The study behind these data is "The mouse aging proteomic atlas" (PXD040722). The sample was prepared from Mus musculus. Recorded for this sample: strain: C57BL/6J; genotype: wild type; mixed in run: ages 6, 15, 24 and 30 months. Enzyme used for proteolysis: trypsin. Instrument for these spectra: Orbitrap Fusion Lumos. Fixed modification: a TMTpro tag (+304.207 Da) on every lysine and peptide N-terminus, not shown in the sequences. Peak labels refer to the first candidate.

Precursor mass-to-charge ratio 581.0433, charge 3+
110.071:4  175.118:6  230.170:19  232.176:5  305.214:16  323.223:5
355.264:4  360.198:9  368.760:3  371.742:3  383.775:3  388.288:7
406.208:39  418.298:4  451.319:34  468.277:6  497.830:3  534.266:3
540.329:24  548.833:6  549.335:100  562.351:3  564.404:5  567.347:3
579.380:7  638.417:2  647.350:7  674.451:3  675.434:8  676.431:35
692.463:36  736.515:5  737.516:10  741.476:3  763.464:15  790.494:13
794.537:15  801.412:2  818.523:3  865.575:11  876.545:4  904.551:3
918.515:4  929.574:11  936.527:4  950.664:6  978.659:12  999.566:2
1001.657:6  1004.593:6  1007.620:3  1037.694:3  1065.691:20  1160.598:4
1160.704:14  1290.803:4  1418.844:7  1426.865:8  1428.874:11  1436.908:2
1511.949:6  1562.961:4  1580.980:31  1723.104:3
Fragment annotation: [(451.319, "y1"), (579.380, "y2"), (676.431, "y3"), (763.464, "y4"), (876.545, "y5"), (737.516, "b1"), (865.575, "b2"), (978.659, "b3"), (1065.691, "b4"), (1290.803, "b6"), (562.351, "y2-NH3"), (950.664, "a3"), (1037.694, "a4"), (305.214, "intact tag")]
Ranked matches: {"KQLSPQK": "99%"}
Modifications: only the fixed ones | Calculated mass: 1740.1079 Da | Precursor mass error: +0.1 ppm | Matched intensity: 27% | Bonds covered: 6 of 6 | Protein: Integrin beta-2 (Itgb2, P11835) | Protein's organism: Mus musculus | Precursor neutral mass: 1740.108 Da | Order not fixed by the main ion series: none